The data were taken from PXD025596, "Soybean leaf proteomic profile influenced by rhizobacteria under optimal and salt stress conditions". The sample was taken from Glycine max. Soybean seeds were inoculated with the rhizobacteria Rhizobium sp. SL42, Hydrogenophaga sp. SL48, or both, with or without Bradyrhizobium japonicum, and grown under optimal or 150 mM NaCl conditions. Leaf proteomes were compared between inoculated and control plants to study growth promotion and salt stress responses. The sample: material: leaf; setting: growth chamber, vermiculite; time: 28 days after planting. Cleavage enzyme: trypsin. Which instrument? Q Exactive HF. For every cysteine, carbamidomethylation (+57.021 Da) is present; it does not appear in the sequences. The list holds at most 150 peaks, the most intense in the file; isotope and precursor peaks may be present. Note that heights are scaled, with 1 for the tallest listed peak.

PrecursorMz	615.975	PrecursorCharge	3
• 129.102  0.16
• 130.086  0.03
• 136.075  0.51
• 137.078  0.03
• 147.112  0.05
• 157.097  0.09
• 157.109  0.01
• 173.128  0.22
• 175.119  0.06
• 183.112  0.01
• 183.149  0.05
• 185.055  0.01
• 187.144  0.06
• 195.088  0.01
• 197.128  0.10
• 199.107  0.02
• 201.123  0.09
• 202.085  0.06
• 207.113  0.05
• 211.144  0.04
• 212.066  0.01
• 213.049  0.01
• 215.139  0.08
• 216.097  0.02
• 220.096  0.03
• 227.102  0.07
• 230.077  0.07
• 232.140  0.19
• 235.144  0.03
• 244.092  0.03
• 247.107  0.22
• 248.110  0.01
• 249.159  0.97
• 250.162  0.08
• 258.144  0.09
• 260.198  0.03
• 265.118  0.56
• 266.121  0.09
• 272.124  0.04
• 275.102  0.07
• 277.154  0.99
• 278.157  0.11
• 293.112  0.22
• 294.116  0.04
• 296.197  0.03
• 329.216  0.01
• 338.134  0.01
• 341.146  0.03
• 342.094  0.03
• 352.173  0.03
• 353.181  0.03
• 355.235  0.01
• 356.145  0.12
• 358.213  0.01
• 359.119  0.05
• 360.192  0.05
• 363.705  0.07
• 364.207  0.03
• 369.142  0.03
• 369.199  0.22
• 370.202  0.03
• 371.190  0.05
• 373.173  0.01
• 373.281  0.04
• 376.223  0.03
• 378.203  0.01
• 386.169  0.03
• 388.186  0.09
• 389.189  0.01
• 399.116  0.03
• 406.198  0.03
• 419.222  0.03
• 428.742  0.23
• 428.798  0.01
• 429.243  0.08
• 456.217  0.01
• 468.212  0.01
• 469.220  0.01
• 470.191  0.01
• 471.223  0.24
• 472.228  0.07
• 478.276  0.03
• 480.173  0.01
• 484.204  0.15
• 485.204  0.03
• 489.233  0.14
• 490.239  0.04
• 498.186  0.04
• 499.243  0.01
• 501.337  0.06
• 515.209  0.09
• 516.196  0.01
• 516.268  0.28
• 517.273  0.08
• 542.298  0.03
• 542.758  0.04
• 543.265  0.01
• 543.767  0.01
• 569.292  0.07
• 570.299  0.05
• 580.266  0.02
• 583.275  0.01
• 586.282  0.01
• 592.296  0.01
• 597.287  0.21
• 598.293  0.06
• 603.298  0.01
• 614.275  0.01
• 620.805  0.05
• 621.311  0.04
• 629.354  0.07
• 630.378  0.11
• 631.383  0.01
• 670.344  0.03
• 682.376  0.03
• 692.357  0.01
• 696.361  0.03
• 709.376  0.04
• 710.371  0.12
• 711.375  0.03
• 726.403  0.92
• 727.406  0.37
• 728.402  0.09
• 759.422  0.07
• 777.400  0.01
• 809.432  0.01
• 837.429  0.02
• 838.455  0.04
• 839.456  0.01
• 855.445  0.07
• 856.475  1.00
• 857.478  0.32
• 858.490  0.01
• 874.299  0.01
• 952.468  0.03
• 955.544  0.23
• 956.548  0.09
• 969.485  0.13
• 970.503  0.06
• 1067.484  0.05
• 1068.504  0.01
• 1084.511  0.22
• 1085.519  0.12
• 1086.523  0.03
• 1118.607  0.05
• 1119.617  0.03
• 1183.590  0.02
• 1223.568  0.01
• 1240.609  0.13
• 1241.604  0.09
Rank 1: EYLTVGVDNEPIFHGR (99%)
Chemical formula: C83H124N22O26 | Monoisotopic mass: 1844.9057 Da | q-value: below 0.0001 | Measured neutral mass: 1844.903 Da | Order not fixed by the main ion series: E1-Y2
Identified fragments: 175.119 is y(1), 232.140 is y(2), 369.199 is y(3), 516.268 is y(4), 629.354 is y(5), 726.403 is y(6), 363.705 is y(6) 2+, 855.445 is y(7), 969.485 is y(8), 1084.511 is y(9), 542.758 is y(9) 2+, 1183.590 is y(10), 592.296 is y(10) 2+, 1240.609 is y(11), 620.805 is y(11) 2+, 670.344 is y(12) 2+, 777.400 is y(14) 2+, 293.112 is b(2), 406.198 is b(3), 157.109 is y(1)-H2O, 352.173 is y(3)-NH3, 499.243 is y(4)-NH3, 709.376 is y(6)-NH3, 837.429 is y(7)-H2O, 419.222 is y(7)-H2O 2+, 952.468 is y(8)-NH3, 1067.484 is y(9)-NH3, 1223.568 is y(11)-NH3, 275.102 is b(2)-H2O, 388.186 is b(3)-H2O, 489.233 is b(4)-H2O, 265.118 is a(2), 378.203 is a(3), 258.144 is internal TVG, 272.124 is internal GVD, 341.146 is internal NEP, 358.213 is internal PIF, 359.119 is internal DNE, 371.190 is internal VGVD, 386.169 is internal GVDN, 136.075 is imm Y, 137.078 is imm Y iso1, 266.121 is a(2) iso1, 294.116 is b(2) iso1, 364.207 is y(6) 2+ iso1, 370.202 is y(3) iso1, 389.189 is b(3)-H2O iso1, 490.239 is b(4)-H2O iso1, 517.273 is y(4) iso1, 543.265 is y(9) 2+ iso1, 543.767 is y(9) 2+ iso2, 621.311 is y(11) 2+ iso1, 727.406 is y(6) iso1, 1085.519 is y(9) iso1, 1086.523 is y(9) iso2, 1241.604 is y(11) iso1
Probable second peptide in the scan: IYVPEEQLLK [z=2] - 147.112 is y(1), 260.198 is y(2), 277.154 is b(2), 373.281 is y(3), 376.223 is b(3), 501.337 is y(4), 630.378 is y(5), 759.422 is y(6), 856.475 is y(7), 955.544 is y(8), 1118.607 is y(9)